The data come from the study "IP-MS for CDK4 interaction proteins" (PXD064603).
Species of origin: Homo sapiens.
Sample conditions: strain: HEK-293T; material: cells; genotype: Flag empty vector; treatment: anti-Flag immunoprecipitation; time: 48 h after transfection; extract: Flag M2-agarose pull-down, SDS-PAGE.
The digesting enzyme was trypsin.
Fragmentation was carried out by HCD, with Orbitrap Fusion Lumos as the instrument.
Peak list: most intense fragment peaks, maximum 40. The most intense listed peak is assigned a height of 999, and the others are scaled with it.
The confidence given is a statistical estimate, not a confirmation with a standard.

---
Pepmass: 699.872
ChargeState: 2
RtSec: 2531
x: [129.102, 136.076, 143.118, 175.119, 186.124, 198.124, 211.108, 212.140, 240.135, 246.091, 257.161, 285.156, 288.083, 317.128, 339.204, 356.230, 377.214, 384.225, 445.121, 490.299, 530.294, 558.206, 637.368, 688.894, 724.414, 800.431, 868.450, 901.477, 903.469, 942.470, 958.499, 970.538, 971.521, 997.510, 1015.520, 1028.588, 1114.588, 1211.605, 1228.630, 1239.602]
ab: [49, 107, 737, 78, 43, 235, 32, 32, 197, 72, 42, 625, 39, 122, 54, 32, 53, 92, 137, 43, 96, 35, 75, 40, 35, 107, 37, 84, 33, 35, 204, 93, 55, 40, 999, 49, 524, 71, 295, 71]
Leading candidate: [Carbamidomethyl]-LNVGGTYFLTTR
Match confidence: 80%
Neutral mass: 1397.729 Da
Fragment matches: y1 at 175.119 | y3 at 377.214 | y4 at 490.299 | y5 at 637.368 | y6 at 800.431 | y7 at 901.477 | y8 at 958.499 | y9 at 1015.520 | y10 at 1114.588 | y11 at 1228.630 | b2 at 285.156 | b3 at 384.225 | y9-18 at 997.510 | y11-17 at 1211.605 | a1 at 143.118 | a2 at 257.161 | a3 at 356.230 | Imm-Y at 136.076